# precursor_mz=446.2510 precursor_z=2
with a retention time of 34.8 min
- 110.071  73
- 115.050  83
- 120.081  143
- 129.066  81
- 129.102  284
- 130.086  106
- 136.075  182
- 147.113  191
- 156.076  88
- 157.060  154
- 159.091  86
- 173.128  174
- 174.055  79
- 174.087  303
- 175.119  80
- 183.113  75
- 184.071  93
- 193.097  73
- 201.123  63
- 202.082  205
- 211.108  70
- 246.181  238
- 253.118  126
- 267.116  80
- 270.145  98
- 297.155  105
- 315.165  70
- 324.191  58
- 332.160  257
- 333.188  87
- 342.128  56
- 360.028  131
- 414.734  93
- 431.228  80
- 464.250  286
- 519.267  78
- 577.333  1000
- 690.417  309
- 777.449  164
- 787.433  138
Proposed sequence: NSLLW[Dioxidation]VK (45%); or NSILW[Dioxidation]VK (45%)
The I/L forms fit the peaks equally well.
Neutral mass: 890.487 Da
Interpreted peaks, taking the likeliest candidate: 129.102 [y1-H2O+], 130.086 [y1-NH3+], 147.113 [y1+], 159.091 [immonium W], 173.128 [int. SL-CO], 174.087 [a2+], 183.113 [int. SL-H2O], 184.071 [b2-H2O+], 201.123 [int. SL], 202.082 [b2+], 246.181 [y2+], 297.155 [b3-H2O+], 315.165 [b3+], 332.160 [int. LW[Dioxidation]], 431.228 [int. LW[Dioxidation]V], 464.250 [y3+], 577.333 [y4+], 690.417 [y5+], 777.449 [y6+]

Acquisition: Taxon: Homo sapiens. Sample details: material: right atrium biopsy; clinical group: mitral valve regurgitation; fraction: 3. Digestion enzyme: trypsin. Tandem mass spectra were obtained on Q Exactive by means of HCD fragmentation.